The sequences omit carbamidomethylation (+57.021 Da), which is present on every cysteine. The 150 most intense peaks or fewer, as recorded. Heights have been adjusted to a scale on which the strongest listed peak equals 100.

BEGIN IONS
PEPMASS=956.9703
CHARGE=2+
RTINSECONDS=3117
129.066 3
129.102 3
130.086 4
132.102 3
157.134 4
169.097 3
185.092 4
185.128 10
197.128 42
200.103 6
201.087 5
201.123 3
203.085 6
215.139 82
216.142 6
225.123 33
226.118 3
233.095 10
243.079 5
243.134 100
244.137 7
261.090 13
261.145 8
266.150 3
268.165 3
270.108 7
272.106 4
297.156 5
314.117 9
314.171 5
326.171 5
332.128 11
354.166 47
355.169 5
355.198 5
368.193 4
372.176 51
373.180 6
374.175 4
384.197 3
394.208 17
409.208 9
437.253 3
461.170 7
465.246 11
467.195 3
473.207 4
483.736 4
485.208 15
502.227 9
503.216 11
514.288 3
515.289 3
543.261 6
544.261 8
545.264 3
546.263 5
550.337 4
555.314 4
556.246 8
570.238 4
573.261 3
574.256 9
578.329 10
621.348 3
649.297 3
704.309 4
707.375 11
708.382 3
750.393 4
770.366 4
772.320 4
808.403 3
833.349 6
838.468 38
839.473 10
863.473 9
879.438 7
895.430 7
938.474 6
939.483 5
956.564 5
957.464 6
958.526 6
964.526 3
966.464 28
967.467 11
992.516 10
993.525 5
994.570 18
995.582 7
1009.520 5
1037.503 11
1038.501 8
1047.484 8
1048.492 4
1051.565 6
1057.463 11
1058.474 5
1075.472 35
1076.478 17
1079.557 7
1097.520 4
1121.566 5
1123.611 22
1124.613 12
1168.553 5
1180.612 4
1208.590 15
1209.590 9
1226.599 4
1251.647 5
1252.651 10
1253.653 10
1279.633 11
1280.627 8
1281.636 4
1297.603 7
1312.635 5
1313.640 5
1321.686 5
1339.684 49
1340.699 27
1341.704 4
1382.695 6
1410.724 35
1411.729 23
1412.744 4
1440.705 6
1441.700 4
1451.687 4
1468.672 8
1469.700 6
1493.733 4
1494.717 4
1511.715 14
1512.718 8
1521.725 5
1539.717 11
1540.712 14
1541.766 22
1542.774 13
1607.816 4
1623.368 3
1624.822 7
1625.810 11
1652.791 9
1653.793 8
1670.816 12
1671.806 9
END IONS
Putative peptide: EIEMASEERPPAQALEI
Match probability: 99%
Lower-ranked matches: -
Calculated mass: 1911.9248 Da
Matched intensity: 65%
Backbone bonds with an ion: 12 of 16
Assignments: y1 = 132.102, y2 = 261.145, y8 = 838.468, y9 = 994.570, y10 = 1123.611, y11 = 1252.651, y12 = 1339.684, y13 = 1410.724, y14 = 1541.766, y15 = 1670.816, b2 = 243.134, b3 = 372.176, b4 = 503.216, b5 = 574.256, b9 = 1075.472, b13 = 1468.672, b14 = 1539.717, b14++ = 770.366, b15 = 1652.791, y5-H2O = 555.314, y12-H2O = 1321.686, b2-H2O = 225.123, b3-H2O = 354.166, b4-H2O = 485.208, b5-H2O = 556.246, b7-H2O = 772.320, b9-H2O = 1057.463, a2 = 215.139, a5 = 546.263, a9 = 1047.484, a14 = 1511.715, internal AL-CO = 157.134, internal PA = 169.097, internal AL = 185.128, internal AQ = 200.103, internal MA = 203.085, internal EM-CO = 233.095, internal EM-H2O = 243.079, internal EM = 261.090, internal PPA = 266.150, internal PAQ = 297.156, internal EMA-H2O = 314.117, internal ALE = 314.171, internal EMA = 332.128, internal PAQA = 368.193, internal IEM = 374.175, internal PPAQ = 394.208, internal PPAQA = 465.246, internal SEER = 502.227, internal PPAQAL = 578.329, a2 13C = 216.142, b2 13C = 244.137, b3-H2O 13C = 355.169, b3 13C = 373.180, y8 13C = 839.473, a9 13C = 1048.492, b9-H2O 13C = 1058.474, b9 13C = 1076.478, y10 13C = 1124.613, y11 13C = 1253.653, y13 13C = 1411.729, y13 13C2 = 1412.744, a14 13C = 1512.718, b14 13C = 1540.712, y14 13C = 1542.774, b15 13C = 1653.793, y15 13C = 1671.806

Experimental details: The sample derives from Homo sapiens. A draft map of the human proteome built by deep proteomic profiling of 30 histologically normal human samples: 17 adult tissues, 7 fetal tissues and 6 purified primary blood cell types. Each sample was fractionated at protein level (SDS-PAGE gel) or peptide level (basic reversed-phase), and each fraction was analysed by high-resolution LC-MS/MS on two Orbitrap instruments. Recorded for this sample: clinical group: histologically normal; time: adult; material: monocytes; extract: basic reversed-phase peptide fractionation; method: basic reversed-phase fractionation, LTQ Orbitrap Elite; fraction: 25. Fragmentation was carried out by HCD.